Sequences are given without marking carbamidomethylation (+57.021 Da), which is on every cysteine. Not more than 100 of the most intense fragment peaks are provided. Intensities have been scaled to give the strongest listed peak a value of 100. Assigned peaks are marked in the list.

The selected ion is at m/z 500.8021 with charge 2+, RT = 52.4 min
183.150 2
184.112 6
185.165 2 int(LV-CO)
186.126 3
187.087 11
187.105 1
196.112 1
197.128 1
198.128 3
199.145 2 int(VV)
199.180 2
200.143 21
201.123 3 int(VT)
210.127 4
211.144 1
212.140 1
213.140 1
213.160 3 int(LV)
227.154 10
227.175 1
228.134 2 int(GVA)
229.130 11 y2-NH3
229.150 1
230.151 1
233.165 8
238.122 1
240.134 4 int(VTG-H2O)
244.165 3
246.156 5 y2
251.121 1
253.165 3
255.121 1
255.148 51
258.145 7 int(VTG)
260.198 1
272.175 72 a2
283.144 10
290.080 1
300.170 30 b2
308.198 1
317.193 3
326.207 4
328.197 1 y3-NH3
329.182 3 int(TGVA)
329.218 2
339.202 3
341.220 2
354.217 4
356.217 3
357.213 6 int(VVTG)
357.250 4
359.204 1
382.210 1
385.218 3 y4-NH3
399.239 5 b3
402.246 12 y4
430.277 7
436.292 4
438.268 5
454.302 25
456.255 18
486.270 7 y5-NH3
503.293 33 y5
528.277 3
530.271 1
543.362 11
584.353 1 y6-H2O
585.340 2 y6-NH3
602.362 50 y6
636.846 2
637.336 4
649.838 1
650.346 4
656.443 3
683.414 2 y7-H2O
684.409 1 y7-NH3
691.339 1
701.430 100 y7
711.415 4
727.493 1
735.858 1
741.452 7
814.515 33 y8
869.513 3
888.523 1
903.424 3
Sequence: WLVVTGVAR (confidence 99%)
Elemental formula: C47H77N13O11; Precursor error: +3.1 ppm; Explained intensity: 58%; Bond coverage: 6 of 8; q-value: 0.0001; Protein: Clathrin heavy chain (LMXM_36_1630, E9AST4); Location: 168-176; Precursor neutral mass: 999.590 Da

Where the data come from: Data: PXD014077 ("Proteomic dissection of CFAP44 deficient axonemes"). Species sampled: Leishmania mexicana MHOM/GT/2001/U1103. Conditions of this sample: strain: MHOM/GT/2001/U1103 Cas9 T7; material: flagellar skeletons (axonemes) of promastigotes; genotype: parental (Cas9 T7); extract: detergent- and salt-insoluble flagellar skeleton fraction. Cleaved with trypsin. The fragmentation method was HCD, and the measurements were made on Q Exactive.